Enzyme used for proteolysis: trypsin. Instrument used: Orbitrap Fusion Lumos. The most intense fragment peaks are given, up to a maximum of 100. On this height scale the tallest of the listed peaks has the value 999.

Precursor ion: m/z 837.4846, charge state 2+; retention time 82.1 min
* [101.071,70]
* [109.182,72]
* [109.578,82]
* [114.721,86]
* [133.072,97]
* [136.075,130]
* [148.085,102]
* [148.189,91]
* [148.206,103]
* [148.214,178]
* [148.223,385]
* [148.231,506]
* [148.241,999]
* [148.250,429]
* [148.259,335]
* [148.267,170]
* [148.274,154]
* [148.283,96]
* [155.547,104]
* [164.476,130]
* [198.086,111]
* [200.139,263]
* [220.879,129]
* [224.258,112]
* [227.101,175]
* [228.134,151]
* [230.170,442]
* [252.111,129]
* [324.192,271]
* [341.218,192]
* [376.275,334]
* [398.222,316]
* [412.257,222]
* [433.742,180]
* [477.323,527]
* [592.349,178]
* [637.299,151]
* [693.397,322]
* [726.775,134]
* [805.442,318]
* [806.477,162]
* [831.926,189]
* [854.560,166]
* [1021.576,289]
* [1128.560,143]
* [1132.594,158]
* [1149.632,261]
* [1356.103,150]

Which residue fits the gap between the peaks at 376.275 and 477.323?
The two peaks differ by 101.048; this matches threonine (T), residue mass 101.048.

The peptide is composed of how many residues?
Its length is 13 residues.

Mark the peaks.
101.07 -> a1, 200.14 -> a2, 228.13 -> b2, 230.17 -> tag ion, 324.19 -> b3-NH3, 341.22 -> b3, 376.28 -> y1, 412.26 -> b4, 477.32 -> y2, 592.35 -> y3, 693.40 -> y4, 806.48 -> y5, 1021.58 -> y7, 1132.59 -> y8-NH3, 1149.63 -> y8

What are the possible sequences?
QVLALQSQLTDTK(tmt)
Match probability: 99%
Competing matches: none found